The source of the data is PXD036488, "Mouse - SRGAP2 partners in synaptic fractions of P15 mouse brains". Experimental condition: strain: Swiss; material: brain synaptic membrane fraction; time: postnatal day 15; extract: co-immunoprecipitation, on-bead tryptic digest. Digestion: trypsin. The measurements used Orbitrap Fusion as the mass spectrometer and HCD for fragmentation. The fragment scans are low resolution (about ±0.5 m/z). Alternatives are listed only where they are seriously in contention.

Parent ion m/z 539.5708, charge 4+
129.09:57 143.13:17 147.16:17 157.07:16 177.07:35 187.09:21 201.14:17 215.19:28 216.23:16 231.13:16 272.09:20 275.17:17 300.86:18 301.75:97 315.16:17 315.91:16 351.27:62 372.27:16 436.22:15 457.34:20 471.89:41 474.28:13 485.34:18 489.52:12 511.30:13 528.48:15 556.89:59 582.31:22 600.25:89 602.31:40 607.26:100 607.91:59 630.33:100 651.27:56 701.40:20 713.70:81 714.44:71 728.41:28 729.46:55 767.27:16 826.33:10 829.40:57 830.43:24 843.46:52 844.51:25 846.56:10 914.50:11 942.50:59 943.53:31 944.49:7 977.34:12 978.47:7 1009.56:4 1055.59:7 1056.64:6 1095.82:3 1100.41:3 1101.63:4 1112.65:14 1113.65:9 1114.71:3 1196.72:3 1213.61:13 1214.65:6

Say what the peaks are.
y1 at 147.16 | y3 at 275.17 | y6 at 600.25 | y6++ at 300.86 | y7 at 728.41 | y8 at 829.40 | y10 at 1055.59 | y10++ at 528.48 | y11 at 1112.65 | y11++ at 556.89 | y15++ at 713.70 | y20+++ at 651.27 | b4 at 474.28 | b6 at 630.33 | b7 at 729.46 | b9 at 843.46 | y1-H2O at 129.09 | y2-NH3 at 201.14 | y6-H2O at 582.31 | b2-H2O at 187.09 | a2 at 177.07 | a6 at 602.31 | a7 at 701.40 | a10 at 914.50 | y14+++ or b4-NH3 at 457.34 | b10++ or y9++ at 471.89 | y12++ or b13++ at 607.26 | y9 or b10 at 942.50 | y12 or b13 at 1213.61 | y8 iso1 at 830.43 | b9 iso1 at 844.51 | y11 iso1 at 1113.65

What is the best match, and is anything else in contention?
GFLRGVVGGVTGIITKPVEGAK
Estimated probability: 99%
Also possible: n/a

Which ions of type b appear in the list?
b4, b6, b7 and b9.